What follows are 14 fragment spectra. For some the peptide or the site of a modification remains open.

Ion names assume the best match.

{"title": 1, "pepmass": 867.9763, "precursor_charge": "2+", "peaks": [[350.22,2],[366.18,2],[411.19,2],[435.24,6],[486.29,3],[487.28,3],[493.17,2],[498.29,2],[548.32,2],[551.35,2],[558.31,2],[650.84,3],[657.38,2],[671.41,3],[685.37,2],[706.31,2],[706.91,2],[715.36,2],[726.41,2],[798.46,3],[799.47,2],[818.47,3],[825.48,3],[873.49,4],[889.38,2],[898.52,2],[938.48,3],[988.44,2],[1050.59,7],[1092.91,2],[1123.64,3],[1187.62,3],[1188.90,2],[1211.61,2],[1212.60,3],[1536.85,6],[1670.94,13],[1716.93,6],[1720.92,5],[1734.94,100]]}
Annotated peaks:
435.24 b4+
548.32 b5+
650.84 b13++
657.38 a6+
685.37 b6+
798.46 b7+
873.49 y9-CH4SO+
1050.59 y10+
1123.64 y11-CH4SO+
1187.62 y11+
1536.85 y14+
1734.94 precursor+
Best candidate: PTHVIHLAAM(+15.99)VGGLFR
Estimated confidence: fair, 80%

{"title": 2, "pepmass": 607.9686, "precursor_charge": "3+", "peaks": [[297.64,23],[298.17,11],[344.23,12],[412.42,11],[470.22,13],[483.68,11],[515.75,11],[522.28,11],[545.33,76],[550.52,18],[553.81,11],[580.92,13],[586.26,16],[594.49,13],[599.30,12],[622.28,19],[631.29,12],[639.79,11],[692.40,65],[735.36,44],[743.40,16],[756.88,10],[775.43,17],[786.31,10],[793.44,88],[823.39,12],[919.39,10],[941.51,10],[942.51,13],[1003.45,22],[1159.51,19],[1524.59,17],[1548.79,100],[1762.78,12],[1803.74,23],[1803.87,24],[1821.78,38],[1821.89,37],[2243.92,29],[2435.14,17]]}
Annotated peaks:
298.17 PSL internal
545.33 y5+
622.28 b6+
692.40 y6+
735.36 b7+
775.43 y7-H2O+
793.44 y7+
1548.79 y14+
1821.89 precursor+
Best candidate: LC(+57.02)PHGGLM(+15.99)FTFPSLTK
Estimated confidence: good, 90%
Species: Mus musculus

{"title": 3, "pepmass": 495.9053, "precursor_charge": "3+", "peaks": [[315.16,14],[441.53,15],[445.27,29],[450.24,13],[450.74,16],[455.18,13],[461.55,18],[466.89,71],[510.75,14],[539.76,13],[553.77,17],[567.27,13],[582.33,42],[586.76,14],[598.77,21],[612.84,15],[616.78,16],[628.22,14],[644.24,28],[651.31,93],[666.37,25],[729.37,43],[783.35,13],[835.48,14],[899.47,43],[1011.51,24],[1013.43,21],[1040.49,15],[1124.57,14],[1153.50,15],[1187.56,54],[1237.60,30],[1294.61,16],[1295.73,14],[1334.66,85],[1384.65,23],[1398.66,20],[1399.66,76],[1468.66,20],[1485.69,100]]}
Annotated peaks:
315.16 y3-NH3+
445.27 y4+
450.24 y8++
466.89 y12+++
582.33 y5+
644.24 b6+
651.31 y11++
729.37 y6+
835.48 y8-CH4SO+
899.47 y8+
1187.56 y10+
1237.60 y11-CH4SO+
1334.66 y12-CH4SO+
1398.66 y12+
1485.69 precursor+
Best candidate: SPNC(+57.02)QGLM(+15.99)HLQGK
Estimated confidence: firm, 99%
Species: Mus musculus

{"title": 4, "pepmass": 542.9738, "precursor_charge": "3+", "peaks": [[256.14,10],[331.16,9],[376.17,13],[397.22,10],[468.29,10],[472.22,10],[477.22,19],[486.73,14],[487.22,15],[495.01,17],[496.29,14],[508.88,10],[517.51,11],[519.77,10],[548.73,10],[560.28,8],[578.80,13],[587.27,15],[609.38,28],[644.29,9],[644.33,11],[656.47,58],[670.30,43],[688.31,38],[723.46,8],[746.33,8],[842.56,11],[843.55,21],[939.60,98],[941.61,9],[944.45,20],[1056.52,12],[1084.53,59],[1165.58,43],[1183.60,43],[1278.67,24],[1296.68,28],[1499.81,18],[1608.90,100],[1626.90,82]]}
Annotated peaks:
397.22 PWI internal
477.22 b8-H2O++
496.29 PWIV internal
587.27 b5+
609.38 PWIVI internal
656.47 y6+
670.30 b6-H2O+
688.31 b6+
842.56 y7+
939.60 y8+
1084.53 b9+
1165.58 b10-H2O+
1183.60 b10+
1278.67 b11-H2O+
1296.68 b11+
1626.90 precursor+
Best candidate: KDHS(-18.01)HTPWIVIIAK
Estimated confidence: tentative, 40%
Close rivals: KD(-18.01)HSHTPWIVIIAK (speculative, 30%); KDHSHT(-18.01)PWIVIIAK (speculative, 20%)
The fragments leave the site open.
Species: Mus musculus

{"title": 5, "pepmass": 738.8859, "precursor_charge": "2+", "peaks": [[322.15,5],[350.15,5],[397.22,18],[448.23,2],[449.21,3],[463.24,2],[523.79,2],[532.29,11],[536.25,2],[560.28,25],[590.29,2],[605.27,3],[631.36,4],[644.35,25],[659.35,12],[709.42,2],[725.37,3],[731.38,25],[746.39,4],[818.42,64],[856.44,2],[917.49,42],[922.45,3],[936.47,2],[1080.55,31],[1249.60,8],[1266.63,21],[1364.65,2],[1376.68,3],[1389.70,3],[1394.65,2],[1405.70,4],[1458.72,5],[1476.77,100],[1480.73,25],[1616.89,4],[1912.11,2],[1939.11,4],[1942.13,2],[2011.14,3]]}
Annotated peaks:
322.15 WY-CO internal
350.15 WY internal
397.22 b3+
448.23 y3+
449.21 WYV internal
532.29 a4+
560.28 b4+
631.36 a5+
644.35 y5+
659.35 b5+
731.38 y6+
746.39 b6+
818.42 y7+
917.49 y8+
1080.55 y9+
1249.60 y10-NH3+
1266.63 y10+
1476.77 precursor+
Best candidate: PIWYVSSPVC(+57.02)LR
Estimated confidence: firm, 99%
Species: Mus musculus

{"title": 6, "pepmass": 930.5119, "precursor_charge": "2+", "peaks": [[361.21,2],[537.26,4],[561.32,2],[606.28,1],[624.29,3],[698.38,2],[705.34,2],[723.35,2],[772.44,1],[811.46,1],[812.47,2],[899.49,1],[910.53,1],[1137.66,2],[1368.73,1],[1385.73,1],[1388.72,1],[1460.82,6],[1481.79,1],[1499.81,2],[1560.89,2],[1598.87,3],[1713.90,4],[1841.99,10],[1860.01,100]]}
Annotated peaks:
361.21 y3+
537.26 b4+
561.32 y5+
606.28 b5-H2O+
624.29 b5+
698.38 y6+
705.34 b6-H2O+
723.35 b6+
811.46 y7+
910.53 y8+
1137.66 y10+
1460.82 y13+
1481.79 b13-H2O+
1499.81 b13+
1598.87 b14+
1713.90 b15+
1860.01 precursor+
Best candidate: WNVHSVLNVLHSLVDK
Estimated confidence: firm, 99%
Species: Mus musculus

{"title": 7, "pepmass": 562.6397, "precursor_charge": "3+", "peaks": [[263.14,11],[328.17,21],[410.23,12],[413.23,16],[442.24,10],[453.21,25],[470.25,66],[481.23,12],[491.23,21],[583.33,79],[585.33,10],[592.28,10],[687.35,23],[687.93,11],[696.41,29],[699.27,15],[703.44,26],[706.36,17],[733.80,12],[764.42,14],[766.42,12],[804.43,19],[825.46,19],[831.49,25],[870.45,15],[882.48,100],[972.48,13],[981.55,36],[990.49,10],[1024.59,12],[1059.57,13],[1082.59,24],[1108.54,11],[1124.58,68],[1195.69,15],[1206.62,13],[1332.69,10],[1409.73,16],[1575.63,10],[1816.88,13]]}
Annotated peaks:
328.17 b3+
413.23 y3+
453.21 y4-NH3+
470.25 y4+
491.23 b4+
583.33 y5+
687.35 b6-H2O+
696.41 y6+
804.43 b7+
825.46 y7+
882.48 y8+
972.48 b9-H2O+
981.55 y9+
990.49 b9+
1082.59 y10+
1195.69 y11+
Best candidate: PMVYITVGELIGTHR
Estimated confidence: firm, 99%
Species: Mus musculus

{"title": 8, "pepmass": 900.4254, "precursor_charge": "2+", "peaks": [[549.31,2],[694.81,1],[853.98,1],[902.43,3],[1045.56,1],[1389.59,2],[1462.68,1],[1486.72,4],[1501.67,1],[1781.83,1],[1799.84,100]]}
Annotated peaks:
549.31 b5+
694.81 y14++
1501.67 y15+
1799.84 precursor+
Best candidate: LGQLHGGPSSC(+57.02)SATGTNR
Estimated confidence: tentative, 60%

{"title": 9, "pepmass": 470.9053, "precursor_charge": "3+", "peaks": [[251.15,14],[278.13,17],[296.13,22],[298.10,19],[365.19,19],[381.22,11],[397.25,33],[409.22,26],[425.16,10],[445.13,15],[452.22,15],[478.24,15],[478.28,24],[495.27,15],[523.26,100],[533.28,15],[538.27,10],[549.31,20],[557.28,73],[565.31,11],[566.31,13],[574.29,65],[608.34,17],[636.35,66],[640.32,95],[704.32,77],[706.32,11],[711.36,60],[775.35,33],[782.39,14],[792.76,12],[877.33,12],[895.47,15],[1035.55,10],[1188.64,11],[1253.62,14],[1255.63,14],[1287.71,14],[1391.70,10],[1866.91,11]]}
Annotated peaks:
251.15 HL internal
278.13 b3-H2O+
296.13 b3+
298.10 C(+57.02)H internal
365.19 HLN internal
381.22 a4+
397.25 y3+
409.22 b4+
445.13 M(+15.99)C(+57.02)H internal
452.22 SHLN internal
495.27 a5+
523.26 b5+
557.28 y4+
608.34 a6+
636.35 b6+
640.32 y5-CH4SO+
704.32 y5+
711.36 y6-CH4SO+
775.35 y6+
Best candidate: ASHLNLAM(+15.99)C(+57.02)HLK
Estimated confidence: firm, 99%
Species: Mus musculus

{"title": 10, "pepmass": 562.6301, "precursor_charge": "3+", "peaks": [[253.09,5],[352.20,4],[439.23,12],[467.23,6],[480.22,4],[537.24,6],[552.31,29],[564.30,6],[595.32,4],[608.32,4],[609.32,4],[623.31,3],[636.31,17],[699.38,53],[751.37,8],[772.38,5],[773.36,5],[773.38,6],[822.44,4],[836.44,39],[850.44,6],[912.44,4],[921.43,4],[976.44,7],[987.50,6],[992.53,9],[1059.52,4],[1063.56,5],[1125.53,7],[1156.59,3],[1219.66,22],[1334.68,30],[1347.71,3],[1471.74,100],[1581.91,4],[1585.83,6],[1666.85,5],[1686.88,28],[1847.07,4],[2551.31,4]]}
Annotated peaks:
253.09 HD internal
352.20 b3+
439.23 y3+
467.23 b4+
552.31 y4+
595.32 a6+
623.31 b6+
699.38 y5+
751.37 b8+
822.44 a9+
836.44 y6+
850.44 b9+
987.50 b10+
992.53 y8+
1063.56 y9+
1219.66 y11+
1334.68 y12+
1471.74 y13+
Best candidate: TIHDGVAGVHFIYTR
Estimated confidence: firm, 99%
Species: Mus musculus

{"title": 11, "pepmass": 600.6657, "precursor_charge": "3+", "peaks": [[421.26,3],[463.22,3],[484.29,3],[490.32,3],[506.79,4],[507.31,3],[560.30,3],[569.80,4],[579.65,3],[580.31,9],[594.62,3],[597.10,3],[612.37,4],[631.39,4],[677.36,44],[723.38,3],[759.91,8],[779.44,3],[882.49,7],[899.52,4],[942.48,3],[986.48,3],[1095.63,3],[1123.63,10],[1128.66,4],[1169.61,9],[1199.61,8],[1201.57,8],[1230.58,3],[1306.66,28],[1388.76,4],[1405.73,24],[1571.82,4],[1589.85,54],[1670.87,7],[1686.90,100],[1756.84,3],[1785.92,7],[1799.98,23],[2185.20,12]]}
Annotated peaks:
421.26 b8-NH3++
580.31 y4+
631.39 b6+
677.36 y5+
759.91 y12++
942.48 y7+
1123.63 b10+
1169.61 y9+
1306.66 y10+
1405.73 y11+
1571.82 y13-H2O+
1589.85 y13+
1686.90 y14+
1799.98 precursor+
Best candidate: LPAIVHINHQPYLER
Estimated confidence: firm, 99%
Species: Mus musculus

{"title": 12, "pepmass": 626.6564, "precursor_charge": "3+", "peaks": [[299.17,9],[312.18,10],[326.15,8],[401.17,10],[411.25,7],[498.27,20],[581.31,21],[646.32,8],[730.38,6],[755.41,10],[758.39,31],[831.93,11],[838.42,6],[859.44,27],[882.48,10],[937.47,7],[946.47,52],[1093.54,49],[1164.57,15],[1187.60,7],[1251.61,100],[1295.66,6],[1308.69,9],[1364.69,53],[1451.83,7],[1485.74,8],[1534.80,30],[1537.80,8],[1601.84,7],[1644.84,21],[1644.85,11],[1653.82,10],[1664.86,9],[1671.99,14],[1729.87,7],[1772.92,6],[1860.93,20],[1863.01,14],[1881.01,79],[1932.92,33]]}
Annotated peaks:
299.17 QGI internal
312.18 y2+
326.15 b3-H2O+
401.17 b4+
411.25 y3+
498.27 y4+
581.31 y5-CH4SO+
730.38 y13-H2O++
758.39 y6+
831.93 y15++
859.44 y7+
882.48 y8-CH4SO+
946.47 y8+
1093.54 y9+
1164.57 y10+
1251.61 y11+
1364.69 y12+
1534.80 y14+
1644.85 y15-H2O+
Best candidate: NTQGIISAFSTIM(+15.99)SVHR
Estimated confidence: firm, 99%
Species: Mus musculus

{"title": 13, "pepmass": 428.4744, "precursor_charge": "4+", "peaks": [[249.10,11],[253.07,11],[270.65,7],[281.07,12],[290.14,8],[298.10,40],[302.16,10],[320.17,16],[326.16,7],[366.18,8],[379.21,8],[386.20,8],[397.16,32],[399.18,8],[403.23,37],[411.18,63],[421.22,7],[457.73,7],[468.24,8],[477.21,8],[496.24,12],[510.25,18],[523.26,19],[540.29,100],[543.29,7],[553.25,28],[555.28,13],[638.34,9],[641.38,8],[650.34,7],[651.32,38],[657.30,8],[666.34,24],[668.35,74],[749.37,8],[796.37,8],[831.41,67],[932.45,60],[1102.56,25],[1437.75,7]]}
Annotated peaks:
270.65 y4++
290.14 y2+
298.10 C(+57.02)H internal
326.16 y5-NH3++
366.18 HID internal
379.21 QHI internal
386.20 y3-NH3+
397.16 C(+57.02)HV internal
403.23 y3+
411.18 b3+
457.73 y7-H2O++
496.24 C(+57.02)HVV internal
510.25 b4+
540.29 y4+
638.34 a6+
650.34 y5-H2O+
651.32 y5-NH3+
666.34 b6+
668.35 y5+
831.41 y6+
932.45 y7+
1102.56 y9+
1437.75 y12+
Best candidate: IC(+57.02)HVVGITYQHIDR
Estimated confidence: firm, 99%
Species: Mus musculus

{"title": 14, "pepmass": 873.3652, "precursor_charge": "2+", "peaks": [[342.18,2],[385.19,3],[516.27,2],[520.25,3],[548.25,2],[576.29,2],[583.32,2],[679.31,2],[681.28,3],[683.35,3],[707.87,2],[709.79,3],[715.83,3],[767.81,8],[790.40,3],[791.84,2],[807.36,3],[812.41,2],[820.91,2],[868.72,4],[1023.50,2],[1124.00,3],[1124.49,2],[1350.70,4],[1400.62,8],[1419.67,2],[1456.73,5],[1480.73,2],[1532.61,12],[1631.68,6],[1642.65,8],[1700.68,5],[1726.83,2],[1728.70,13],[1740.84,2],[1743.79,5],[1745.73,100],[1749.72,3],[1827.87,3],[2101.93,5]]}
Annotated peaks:
385.19 b4+
516.27 y4+
520.25 a5+
548.25 b5+
681.28 y10++
709.79 y11++
1532.61 y12+
1631.68 y13+
1745.73 precursor+
Best candidate: NVNGYTNC(+57.02)C(+57.02)FGFHR
Estimated confidence: good, 90%
Species: Mus musculus

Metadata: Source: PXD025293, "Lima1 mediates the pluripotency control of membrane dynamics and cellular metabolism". Sample from Mus musculus. The digesting enzyme was trypsin. Run on timsTOF Pro. Fragments with a clear isotope pattern were recalculated as singly charged ions.